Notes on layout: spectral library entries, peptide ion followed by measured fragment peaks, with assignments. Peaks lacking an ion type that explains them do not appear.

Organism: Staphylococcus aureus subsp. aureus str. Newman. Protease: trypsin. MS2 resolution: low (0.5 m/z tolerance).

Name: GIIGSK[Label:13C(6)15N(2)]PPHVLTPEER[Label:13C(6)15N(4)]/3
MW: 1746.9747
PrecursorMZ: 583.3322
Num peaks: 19
284.14 3 b3
314.14 6 y2
448.21 20 b9++
497.83 26 b10++
526.66 76 y14+++
540.29 18 y4
554.42 9 b11++
592.74 10 y10++
641.48 15 y5
660.90 6 y11++
704.08 35 y12++
718.02 18 b14++
732.97 100 y13++
754.41 26 y6
755.37 5 y6 isotope
789.49 71 y14++
853.57 11 y7
854.60 3 y7 isotope
895.52 5 b9
Conf.: 99%